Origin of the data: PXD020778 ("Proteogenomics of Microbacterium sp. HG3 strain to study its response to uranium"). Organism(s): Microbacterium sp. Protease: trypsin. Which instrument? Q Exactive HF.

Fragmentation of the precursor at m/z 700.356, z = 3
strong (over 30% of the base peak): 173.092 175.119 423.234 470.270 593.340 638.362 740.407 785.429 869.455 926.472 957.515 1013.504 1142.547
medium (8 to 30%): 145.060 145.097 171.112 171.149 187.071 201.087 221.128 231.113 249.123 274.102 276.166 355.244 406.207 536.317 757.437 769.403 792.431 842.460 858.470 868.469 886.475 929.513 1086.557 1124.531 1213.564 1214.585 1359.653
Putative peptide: VVRDPAFTAESGEFGIFTR (99%)
Molecular formula: C95H143N25O29
Share of listed intensity explained: 93%
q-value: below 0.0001
Neutral mass: 2098.046 Da
Order not fixed by the main ion series: V1-R3, P5-A6
Peak labels: 175.119 y1, 276.166 y2, 423.234 y3, 536.317 y4, 593.340 y5, 740.407 y6, 869.455 y7, 926.472 y8, 1013.504 y9, 1142.547 y10, 355.244 b3, 470.270 b4, 638.362 b6, 785.429 b7, 886.475 b8, 957.515 b9, 1086.557 b10, 1359.653 b13, 406.207 y3-17, 1124.531 y10-18, 868.469 b8-18, 171.149 a2, 757.437 a7, 929.513 a9, 145.060 internal-SG, 145.097 internal-TA-28, 171.112 internal-GI, 173.092 internal-TA, 187.071 internal-GE, 201.087 internal-AE, 221.128 internal-FT-28, 231.113 internal-FT-18, 249.123 internal-FT, 274.102 internal-ESG